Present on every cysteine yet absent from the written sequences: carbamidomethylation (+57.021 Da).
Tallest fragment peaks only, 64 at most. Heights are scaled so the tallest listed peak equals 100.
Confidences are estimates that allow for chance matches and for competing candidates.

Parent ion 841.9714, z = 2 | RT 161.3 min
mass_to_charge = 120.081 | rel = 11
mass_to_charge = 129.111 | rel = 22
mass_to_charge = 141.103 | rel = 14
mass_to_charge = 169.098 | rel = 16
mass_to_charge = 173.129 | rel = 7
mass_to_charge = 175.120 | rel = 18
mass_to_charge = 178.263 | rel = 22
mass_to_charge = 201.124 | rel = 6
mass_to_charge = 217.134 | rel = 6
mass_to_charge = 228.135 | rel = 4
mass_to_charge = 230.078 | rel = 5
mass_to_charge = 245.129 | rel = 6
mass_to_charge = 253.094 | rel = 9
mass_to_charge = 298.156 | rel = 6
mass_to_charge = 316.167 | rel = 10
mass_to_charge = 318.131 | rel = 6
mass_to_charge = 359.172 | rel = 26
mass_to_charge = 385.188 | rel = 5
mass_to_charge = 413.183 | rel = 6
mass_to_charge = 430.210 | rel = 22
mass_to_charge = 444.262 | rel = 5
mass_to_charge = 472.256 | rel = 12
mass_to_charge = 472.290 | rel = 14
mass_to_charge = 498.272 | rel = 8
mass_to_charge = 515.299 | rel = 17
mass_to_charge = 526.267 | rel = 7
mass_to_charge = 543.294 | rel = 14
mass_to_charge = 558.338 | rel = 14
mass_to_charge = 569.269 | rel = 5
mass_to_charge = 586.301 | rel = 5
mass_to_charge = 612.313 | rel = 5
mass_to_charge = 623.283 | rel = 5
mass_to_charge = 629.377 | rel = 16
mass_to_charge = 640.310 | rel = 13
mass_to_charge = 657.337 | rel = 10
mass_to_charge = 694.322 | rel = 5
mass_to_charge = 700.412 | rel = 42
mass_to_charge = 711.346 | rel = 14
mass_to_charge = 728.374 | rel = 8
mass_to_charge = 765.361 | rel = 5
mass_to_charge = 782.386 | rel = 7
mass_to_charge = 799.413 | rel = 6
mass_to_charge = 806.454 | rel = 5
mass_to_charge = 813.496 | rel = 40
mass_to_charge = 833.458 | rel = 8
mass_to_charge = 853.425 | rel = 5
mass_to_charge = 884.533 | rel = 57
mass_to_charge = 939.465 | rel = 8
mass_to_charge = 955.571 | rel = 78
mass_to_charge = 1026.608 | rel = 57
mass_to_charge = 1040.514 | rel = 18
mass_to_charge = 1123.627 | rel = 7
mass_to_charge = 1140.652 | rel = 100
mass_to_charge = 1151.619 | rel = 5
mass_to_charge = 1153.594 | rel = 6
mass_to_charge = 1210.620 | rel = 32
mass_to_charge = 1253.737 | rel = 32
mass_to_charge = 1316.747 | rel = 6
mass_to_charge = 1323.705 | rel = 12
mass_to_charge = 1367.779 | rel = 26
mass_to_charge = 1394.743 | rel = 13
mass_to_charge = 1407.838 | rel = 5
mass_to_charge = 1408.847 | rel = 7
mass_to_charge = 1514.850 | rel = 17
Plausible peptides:
1. APFNLNAAAIAAGAAAIR | 0.99
Calculated mass: 1681.9264 Da
Mass error: +1.1 ppm
Backbone bonds with an ion: 13 of 17
Source protein: Histidinol-phosphate aminotransferase (hisCch2, Q2K3M8)
Residues: 247-264
Order not shown by the fragments: G13-I17
Matched peaks: 120.08 = imm F | 141.10 = a2 | 169.10 = b2 | 175.12 = y1 | 217.13 = int PF-CO | 228.14 = int NL | 245.13 = int PF | 298.16 = b3-H2O | 316.17 = b3 | 359.17 = int PFN | 413.18 = b4-NH3 | 430.21 = b4 | 472.26 = int PFNL | 515.30 = a5 | 526.27 = b5-NH3 | 543.29 = b5 | 558.34 = y6 | 586.30 = int PFNLN | 629.38 = y7 | 640.31 = b6-NH3 | 657.34 = b6 | 700.41 = y8 | 711.35 = b7-NH3 | 728.37 = b7 | 782.39 = b8-NH3 | 799.41 = b8 | 806.45 = y17++ | 813.50 = y9 | 833.46 = precursor-NH3++ | 853.43 = b9-NH3 | 884.53 = y10 | 955.57 = y11 | 1026.61 = y12 | 1123.63 = y13-NH3 | 1140.65 = y13 | 1253.74 = y14 | 1367.78 = y15 | 1514.85 = y16

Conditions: Sample: Rhizobium etli CFN 42. Experimental condition: strain: CFN42; material: free-living cells; setting: free-living culture; time: 6 h growth; medium: minimal medium with ammonium chloride and succinate. Enzyme: trypsin. Recorded with HCD fragmentation (instrument: LTQ).